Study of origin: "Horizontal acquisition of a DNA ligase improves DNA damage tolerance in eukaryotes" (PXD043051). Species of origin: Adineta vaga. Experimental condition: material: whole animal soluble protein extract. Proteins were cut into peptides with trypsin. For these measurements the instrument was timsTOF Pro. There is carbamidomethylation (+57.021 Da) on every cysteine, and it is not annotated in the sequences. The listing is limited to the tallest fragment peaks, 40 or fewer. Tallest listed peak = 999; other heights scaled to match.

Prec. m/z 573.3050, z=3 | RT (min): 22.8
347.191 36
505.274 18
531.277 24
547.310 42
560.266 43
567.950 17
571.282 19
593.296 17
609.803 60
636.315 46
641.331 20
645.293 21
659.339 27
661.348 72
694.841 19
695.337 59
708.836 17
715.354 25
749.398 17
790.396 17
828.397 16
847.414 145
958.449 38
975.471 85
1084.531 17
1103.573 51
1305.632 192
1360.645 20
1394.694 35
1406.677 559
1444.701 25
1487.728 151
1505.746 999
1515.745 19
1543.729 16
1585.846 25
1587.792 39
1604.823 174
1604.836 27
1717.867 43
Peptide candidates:
  LVVTSDKQGENSLAEK 99%
Chemical formula: C72H124N20O28; Theoretical neutral mass: 1716.8894 Da; Explained intensity: 81%; Backbone bonds with an ion: 12 of 15; Measured neutral mass: 1716.893 Da; Order not fixed by the main ion series: S12-L13, A14-K16
Peak labels: y3 (347.191) | y5 (547.310) | y6 (661.348) | y7 (790.396) | y8 (847.414) | y9 (975.471) | y10 (1103.573) | y11^2 (609.803) | y12 (1305.632) | y13 (1406.677) | y14 (1505.746) | y15 (1604.823) | y9-17 (958.449) | y13-18^2 (694.841) | y14-18 (1487.728) | y15-17 (1587.792)
Apparently also in the isolation window: NPIHNGHSLLMQTTR (3+, m/z 573.63): y4 (505.274) | y5 (636.315) | y6 (749.398) | y12 (1394.694) | y14 (1604.836)